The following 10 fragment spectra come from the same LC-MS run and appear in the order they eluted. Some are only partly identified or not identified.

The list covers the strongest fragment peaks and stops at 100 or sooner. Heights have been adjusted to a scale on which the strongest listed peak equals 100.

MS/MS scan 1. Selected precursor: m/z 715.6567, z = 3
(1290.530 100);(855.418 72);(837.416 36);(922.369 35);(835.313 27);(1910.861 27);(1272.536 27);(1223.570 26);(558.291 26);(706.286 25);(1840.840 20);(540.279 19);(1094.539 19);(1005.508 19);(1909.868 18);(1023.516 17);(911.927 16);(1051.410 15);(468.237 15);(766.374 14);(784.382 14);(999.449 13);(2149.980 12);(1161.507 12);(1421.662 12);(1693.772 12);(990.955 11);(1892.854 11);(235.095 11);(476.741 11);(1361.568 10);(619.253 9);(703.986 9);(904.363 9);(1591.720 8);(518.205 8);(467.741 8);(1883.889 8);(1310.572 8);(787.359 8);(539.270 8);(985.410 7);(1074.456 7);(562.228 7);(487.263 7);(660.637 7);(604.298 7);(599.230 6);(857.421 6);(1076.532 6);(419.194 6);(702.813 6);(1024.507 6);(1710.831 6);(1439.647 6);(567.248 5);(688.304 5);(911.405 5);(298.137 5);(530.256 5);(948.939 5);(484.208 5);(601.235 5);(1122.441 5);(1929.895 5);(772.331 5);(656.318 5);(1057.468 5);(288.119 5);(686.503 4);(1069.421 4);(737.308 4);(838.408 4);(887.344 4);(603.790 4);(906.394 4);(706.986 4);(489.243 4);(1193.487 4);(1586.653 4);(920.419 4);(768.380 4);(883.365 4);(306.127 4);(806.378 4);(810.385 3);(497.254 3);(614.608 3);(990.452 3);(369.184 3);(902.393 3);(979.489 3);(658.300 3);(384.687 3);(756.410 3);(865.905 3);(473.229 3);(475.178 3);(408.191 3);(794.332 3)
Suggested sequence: KAEGTAPEAPAAESEST[Dehydrated]TEASE
Assignment confidence: 35%
Could also be: KAEGTAPEAPAAESESTT[Dehydrated]EASE, 30%; KAEGTAPEAPAAESESTTE[Dehydrated]ASE, 15%; KAEGTAPEAPAAESES[Dehydrated]TTEASE, 5%
Fragment assignments for the leading candidate:
m/z 235.095: y2
m/z 288.119: y3-H2O
m/z 298.137: internal APE
m/z 306.127: y3
m/z 369.184: b4-NH3
m/z 467.741: b10-H2O^2+
m/z 476.741: b10^2+
m/z 518.205: y5-H2O
m/z 539.270: b12-NH3^2+
m/z 540.279: b6-H2O
m/z 558.291: b6
m/z 601.235: y6-H2O
m/z 603.790: b13-NH3^2+
m/z 619.253: y6
m/z 706.286: y7
m/z 766.374: b8-H2O
m/z 784.382: b8
m/z 837.416: b9-H2O
m/z 838.408: b9-NH3
m/z 855.418: b9
m/z 904.363: y9-H2O
m/z 911.405: b19-H2O^2+
m/z 920.419: b19^2+
m/z 922.369: y9
m/z 990.452: b21-H2O^2+
m/z 990.955: b21-NH3^2+
m/z 999.449: b21^2+
m/z 1005.508: b11-H2O
m/z 1023.516: b11
m/z 1051.410: y10
m/z 1076.532: b12-H2O
m/z 1094.539: b12
m/z 1122.441: y11
m/z 1193.487: y12
m/z 1223.570: b13
m/z 1272.536: y13-H2O
m/z 1290.530: y13
m/z 1361.568: y14
m/z 1421.662: b15-H2O
m/z 1439.647: b15
m/z 1591.720: b17-H2O
m/z 1693.772: b18-NH3
m/z 1892.854: b20-H2O
m/z 1910.861: b20

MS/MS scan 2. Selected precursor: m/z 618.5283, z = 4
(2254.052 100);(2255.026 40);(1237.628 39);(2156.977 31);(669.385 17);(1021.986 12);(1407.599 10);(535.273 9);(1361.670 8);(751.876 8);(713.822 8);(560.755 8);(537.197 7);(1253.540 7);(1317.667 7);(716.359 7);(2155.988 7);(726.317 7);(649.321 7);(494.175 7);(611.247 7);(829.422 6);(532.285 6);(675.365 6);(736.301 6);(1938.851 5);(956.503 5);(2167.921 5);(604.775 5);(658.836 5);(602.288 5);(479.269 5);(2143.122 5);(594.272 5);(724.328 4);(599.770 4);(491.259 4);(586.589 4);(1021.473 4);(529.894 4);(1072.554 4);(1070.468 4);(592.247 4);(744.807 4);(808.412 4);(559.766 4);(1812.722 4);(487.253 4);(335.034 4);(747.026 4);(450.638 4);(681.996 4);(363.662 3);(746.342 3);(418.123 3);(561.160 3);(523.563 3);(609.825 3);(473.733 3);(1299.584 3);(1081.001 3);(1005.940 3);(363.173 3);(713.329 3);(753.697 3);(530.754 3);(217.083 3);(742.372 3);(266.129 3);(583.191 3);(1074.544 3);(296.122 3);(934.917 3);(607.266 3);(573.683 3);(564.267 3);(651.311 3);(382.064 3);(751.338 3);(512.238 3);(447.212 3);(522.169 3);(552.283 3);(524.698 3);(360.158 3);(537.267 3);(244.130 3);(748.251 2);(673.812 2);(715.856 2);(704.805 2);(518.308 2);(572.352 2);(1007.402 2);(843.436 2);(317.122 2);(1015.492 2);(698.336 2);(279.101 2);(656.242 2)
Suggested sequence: GC[Carbamidomethyl]PDTDGDGIADKD[Dehydrated]DKC[Carbamidomethyl]PTVAGPK
Assignment confidence: 15%
Could also be: GC[Carbamidomethyl]PDT[Dehydrated]DGDGIADKDDKC[Carbamidomethyl]PTVAGPK, 5%; GC[Carbamidomethyl]PDTD[Dehydrated]GDGIADKDDKC[Carbamidomethyl]PTVAGPK, 5%; GC[Carbamidomethyl]PDTDGD[Dehydrated]GIADKDDKC[Carbamidomethyl]PTVAGPK, 5%
Fragment assignments for the leading candidate:
m/z 479.269: y9^2+
m/z 564.267: y22^4+
m/z 649.321: y12^2+
m/z 669.385: y7
m/z 698.336: y13-NH3^2+
m/z 742.372: y14^2+
m/z 829.422: y8
m/z 1021.473: y20^2+
m/z 1070.468: y21-NH3^2+
m/z 1072.554: y10
m/z 2156.977: y21
m/z 2254.052: y22

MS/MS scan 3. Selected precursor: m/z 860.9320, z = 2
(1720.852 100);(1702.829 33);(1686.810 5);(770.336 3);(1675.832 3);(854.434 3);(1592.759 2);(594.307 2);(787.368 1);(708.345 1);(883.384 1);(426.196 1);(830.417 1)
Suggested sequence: QK[Carbamidomethyl]ETQDLLNSC[Carbamidomethyl]TVK
Assignment confidence: 30%
Fragment assignments:
m/z 426.196: b3-NH3
m/z 708.345: y6
m/z 770.336: b6-NH3
m/z 787.368: b6
m/z 1720.852: prec

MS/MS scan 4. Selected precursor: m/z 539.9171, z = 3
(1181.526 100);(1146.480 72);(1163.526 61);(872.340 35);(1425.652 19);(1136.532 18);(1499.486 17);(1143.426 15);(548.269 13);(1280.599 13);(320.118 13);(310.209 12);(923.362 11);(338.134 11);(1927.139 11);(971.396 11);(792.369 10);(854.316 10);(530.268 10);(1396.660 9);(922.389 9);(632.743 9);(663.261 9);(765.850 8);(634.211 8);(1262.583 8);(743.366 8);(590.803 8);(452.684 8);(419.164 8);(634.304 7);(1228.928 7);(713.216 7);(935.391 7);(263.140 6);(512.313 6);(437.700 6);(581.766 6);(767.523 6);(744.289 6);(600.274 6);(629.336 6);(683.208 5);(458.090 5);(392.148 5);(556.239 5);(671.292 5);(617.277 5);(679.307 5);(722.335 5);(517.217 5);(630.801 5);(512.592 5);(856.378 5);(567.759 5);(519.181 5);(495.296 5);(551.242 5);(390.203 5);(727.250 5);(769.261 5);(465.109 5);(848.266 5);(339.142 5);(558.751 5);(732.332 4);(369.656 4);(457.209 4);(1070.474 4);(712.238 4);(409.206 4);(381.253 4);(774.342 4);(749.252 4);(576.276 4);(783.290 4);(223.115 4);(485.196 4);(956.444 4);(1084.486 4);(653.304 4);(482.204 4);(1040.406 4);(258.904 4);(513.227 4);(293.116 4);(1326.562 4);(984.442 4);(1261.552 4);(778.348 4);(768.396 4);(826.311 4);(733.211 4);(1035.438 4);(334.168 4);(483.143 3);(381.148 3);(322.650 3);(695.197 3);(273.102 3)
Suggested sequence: SSYVPLVANDSAENK + an aluminium ion in place of three protons (+23.958 Da) (site open)
Assignment confidence: 90%
Fragment assignments:
m/z 320.118: b3-H2O
m/z 338.134: b3
m/z 390.203: y3
m/z 392.148: y7-H2O^2+
m/z 548.269: y5
m/z 629.336: b6-H2O
m/z 722.335: y13^2+
m/z 765.850: y14^2+
m/z 783.290: y7-H2O
m/z 854.316: y8-H2O
m/z 872.340: y8
m/z 971.396: y9
m/z 1070.474: b10
m/z 1084.486: y10
m/z 1163.526: y11-H2O
m/z 1181.526: y11
m/z 1262.583: y12-H2O
m/z 1280.599: y12
m/z 1425.652: y13-H2O

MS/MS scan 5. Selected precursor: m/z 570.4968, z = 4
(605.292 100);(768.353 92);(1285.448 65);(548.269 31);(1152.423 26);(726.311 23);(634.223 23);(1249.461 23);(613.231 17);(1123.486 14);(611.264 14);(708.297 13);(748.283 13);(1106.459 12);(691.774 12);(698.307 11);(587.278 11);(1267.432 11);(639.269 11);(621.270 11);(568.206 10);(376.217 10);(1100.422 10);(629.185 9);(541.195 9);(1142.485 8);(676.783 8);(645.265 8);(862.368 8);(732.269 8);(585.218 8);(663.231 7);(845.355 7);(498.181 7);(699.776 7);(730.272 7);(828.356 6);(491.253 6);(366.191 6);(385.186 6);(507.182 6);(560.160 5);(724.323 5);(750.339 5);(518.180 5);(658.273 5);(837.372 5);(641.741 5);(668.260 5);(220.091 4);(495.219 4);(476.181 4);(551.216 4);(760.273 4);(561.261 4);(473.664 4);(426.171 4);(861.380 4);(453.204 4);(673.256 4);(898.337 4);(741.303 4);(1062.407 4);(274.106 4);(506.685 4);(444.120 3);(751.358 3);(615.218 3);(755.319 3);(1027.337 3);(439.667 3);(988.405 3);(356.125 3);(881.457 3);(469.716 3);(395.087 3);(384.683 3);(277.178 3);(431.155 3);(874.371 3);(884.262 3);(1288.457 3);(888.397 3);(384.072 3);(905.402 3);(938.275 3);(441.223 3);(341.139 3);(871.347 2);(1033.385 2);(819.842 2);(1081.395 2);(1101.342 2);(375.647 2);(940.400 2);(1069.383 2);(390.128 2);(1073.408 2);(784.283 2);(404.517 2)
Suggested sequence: LDHSEGSFDSADLIYGGDTQK, carrying an aluminium ion in place of three protons (+23.958 Da) at an undetermined site
Assignment confidence: 90%
Fragment assignments:
m/z 274.106: internal DSA
m/z 376.217: y3
m/z 384.683: y7^2+
m/z 441.223: y8^2+
m/z 453.204: b4
m/z 491.253: y4
m/z 506.685: b9^2+
m/z 541.195: b10-H2O^2+
m/z 548.269: y5
m/z 587.278: y6-H2O
m/z 605.292: y6
m/z 634.223: b12-H2O^2+
m/z 663.231: b6
m/z 699.776: b13^2+
m/z 750.339: y7-H2O
m/z 768.353: y7
m/z 837.372: y16^2+
m/z 1081.395: b10-H2O
m/z 1152.423: b11-H2O
m/z 1267.432: b12-H2O
m/z 1285.448: b12

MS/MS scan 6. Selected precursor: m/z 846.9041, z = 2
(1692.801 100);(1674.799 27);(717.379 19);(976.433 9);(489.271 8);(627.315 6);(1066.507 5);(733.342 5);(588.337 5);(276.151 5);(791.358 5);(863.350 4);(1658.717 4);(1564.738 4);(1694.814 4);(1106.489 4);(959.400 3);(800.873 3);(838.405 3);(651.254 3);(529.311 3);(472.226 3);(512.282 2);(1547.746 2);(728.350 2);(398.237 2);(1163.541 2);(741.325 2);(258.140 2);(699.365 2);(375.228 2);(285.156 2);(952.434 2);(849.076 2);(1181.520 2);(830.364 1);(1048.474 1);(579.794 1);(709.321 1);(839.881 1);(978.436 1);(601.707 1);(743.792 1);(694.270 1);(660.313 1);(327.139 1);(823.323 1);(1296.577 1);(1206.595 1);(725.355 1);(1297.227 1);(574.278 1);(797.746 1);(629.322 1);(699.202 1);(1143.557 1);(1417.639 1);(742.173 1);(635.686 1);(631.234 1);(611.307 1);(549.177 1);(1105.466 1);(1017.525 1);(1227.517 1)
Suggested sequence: GAVGINDPDIEVNVEK, carrying an aluminium ion in place of three protons (+23.958 Da) at an undetermined site
Assignment confidence: 90%
Fragment assignments:
m/z 258.140: y2-H2O
m/z 276.151: y2
m/z 285.156: b4
m/z 375.228: y3
m/z 398.237: b5
m/z 489.271: y4
m/z 512.282: b6
m/z 588.337: y5
m/z 627.315: b7
m/z 699.365: y6-H2O
m/z 717.379: y6
m/z 733.342: y13^2+
m/z 838.405: prec-NH3^2+
m/z 863.350: b9
m/z 952.434: y8-NH3
m/z 959.400: b10-NH3
m/z 976.433: b10
m/z 1048.474: y9-H2O
m/z 1066.507: y9
m/z 1105.466: b11
m/z 1181.520: y10
m/z 1417.639: b14
m/z 1547.746: y14-NH3
m/z 1564.738: y14
m/z 1692.801: prec

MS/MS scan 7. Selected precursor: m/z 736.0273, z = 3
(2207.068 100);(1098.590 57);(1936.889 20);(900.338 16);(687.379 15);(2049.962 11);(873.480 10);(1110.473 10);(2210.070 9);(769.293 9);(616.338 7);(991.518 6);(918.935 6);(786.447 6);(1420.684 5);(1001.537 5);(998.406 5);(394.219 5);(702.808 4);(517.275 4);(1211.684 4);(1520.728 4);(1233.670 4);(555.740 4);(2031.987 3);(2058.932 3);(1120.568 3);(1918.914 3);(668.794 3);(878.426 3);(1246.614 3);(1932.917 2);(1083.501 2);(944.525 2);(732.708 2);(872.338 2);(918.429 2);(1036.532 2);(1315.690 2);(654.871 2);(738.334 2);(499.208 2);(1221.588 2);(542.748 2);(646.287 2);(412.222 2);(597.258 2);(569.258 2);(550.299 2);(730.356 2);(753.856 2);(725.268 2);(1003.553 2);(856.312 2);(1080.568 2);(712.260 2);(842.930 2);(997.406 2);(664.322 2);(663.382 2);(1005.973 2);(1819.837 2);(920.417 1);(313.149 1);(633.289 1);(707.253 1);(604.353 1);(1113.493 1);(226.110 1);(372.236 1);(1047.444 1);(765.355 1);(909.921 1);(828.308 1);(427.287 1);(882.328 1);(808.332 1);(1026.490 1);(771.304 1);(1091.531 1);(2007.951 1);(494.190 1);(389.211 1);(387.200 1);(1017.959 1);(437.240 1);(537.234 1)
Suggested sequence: GVITDSDGMPLPGASVAVQGGQK, carrying a sodium ion in place of a proton (+21.982 Da) at an undetermined site
Assignment confidence: 90%
Fragment assignments:
m/z 313.149: internal PGAS
m/z 389.211: y4
m/z 412.222: internal PGASV
m/z 437.240: y9^2+
m/z 517.275: y5
m/z 616.338: y6
m/z 654.871: y14^2+
m/z 687.379: y7
m/z 730.356: prec-NH3^3+
m/z 786.447: y8
m/z 873.480: y9
m/z 909.921: y19-NH3^2+
m/z 918.429: y19^2+
m/z 944.525: y10
m/z 1001.537: y11
m/z 1080.568: y12-H2O
m/z 1098.590: y12
m/z 1211.684: y13
m/z 1918.914: y20-H2O
m/z 1936.889: y20
m/z 2031.987: y21-H2O
m/z 2049.962: y21

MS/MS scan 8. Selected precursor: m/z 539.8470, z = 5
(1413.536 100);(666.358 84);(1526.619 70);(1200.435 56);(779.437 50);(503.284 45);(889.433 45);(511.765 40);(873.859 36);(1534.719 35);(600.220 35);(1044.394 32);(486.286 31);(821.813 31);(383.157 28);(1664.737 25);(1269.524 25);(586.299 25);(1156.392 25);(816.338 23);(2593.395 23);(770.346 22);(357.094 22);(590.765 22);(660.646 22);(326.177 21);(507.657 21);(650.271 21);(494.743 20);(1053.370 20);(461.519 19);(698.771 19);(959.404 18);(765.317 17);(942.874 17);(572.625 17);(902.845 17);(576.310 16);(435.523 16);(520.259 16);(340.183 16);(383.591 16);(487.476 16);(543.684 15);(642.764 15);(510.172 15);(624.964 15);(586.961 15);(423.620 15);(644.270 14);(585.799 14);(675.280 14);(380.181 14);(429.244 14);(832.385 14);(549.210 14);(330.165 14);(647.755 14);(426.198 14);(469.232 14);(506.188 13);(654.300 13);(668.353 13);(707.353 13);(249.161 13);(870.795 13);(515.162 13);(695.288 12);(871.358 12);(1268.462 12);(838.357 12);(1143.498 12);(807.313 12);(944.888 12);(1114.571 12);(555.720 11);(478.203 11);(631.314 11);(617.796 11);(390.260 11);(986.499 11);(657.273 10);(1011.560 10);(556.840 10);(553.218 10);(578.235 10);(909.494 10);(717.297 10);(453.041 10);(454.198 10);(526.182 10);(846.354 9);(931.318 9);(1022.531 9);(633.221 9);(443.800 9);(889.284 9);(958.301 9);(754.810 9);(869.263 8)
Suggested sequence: LGDNADMAMIELVDFNELYNGGKK plus a calcium ion in place of two protons (+37.947 Da), site not determined
Assignment confidence: 40%
Fragment assignments:
m/z 383.157: b4-NH3
m/z 454.198: b5-NH3
m/z 503.284: y5
m/z 511.765: y9^2+
m/z 666.358: y6
m/z 717.297: b7
m/z 779.437: y7
m/z 832.385: y14^2+
m/z 1022.531: y9
m/z 1143.498: b11-H2O
m/z 1526.619: b14
m/z 1534.719: y13

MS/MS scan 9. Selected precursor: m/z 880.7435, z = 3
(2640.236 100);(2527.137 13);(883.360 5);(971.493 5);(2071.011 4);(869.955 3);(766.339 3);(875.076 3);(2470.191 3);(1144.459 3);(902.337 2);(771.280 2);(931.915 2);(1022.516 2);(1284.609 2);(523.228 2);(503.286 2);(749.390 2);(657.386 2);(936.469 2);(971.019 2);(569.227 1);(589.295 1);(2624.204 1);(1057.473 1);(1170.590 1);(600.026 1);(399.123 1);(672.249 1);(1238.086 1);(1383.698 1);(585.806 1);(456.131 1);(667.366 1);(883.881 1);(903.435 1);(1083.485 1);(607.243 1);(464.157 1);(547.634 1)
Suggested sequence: LGDN[Ammonia-loss]ADMAMIELVDFNELYNGGKK
Assignment confidence: 35%
Fragment assignments:
m/z 503.286: y5
m/z 569.227: b6
m/z 869.955: y15^2+
m/z 875.076: prec-NH3^3+
m/z 902.337: b9
m/z 1022.516: y9
m/z 1144.459: b11
m/z 1284.609: y11
m/z 1383.698: y12
m/z 2527.137: y23
m/z 2640.236: prec

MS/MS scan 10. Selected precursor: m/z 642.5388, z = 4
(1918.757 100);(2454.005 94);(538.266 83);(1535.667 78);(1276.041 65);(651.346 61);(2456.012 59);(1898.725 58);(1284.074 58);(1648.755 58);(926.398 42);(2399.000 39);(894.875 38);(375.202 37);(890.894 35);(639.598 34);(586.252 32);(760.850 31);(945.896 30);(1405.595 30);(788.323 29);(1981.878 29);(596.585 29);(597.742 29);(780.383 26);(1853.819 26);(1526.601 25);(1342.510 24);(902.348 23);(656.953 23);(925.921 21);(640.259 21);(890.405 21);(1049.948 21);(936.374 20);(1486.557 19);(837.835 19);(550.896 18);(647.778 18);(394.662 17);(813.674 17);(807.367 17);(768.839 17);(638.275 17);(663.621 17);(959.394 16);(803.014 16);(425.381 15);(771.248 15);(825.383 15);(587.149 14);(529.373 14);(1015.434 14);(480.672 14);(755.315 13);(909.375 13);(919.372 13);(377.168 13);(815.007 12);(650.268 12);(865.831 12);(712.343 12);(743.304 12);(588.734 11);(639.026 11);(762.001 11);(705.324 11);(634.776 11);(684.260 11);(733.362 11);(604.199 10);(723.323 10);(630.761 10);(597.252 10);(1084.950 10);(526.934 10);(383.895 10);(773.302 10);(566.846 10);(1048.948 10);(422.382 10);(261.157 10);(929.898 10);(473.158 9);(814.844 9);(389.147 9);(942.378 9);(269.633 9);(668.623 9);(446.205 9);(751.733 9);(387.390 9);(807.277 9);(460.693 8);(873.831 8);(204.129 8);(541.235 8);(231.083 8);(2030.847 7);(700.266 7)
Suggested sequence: LGDNADMAMIELVDFNELYNGGK with a potassium ion in place of a proton (+37.956 Da) (unlocalised)
Assignment confidence: 90%
Fragment assignments:
m/z 261.157: y3
m/z 269.633: y5^2+
m/z 375.202: y4
m/z 389.147: internal ADMA
m/z 538.266: y5
m/z 586.252: b6
m/z 588.734: y10-H2O^2+
m/z 597.742: y10^2+
m/z 638.275: prec-NH3^4+
m/z 651.346: y6
m/z 700.266: b7-NH3
m/z 780.383: y7
m/z 788.323: b8
m/z 890.405: y15^2+
m/z 902.348: b9-NH3
m/z 919.372: b9
m/z 925.921: y16^2+
m/z 1015.434: b10-NH3
m/z 1048.948: y18^2+
m/z 1526.601: b14
m/z 1535.667: y13
m/z 1648.755: y14
m/z 1981.878: y17
m/z 2454.005: y22

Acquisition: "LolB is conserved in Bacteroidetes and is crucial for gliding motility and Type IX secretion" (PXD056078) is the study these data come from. The sample was sourced from Flavobacterium johnsoniae. Enzyme used for proteolysis: trypsin. Acquisition instrument: timsTOF Pro.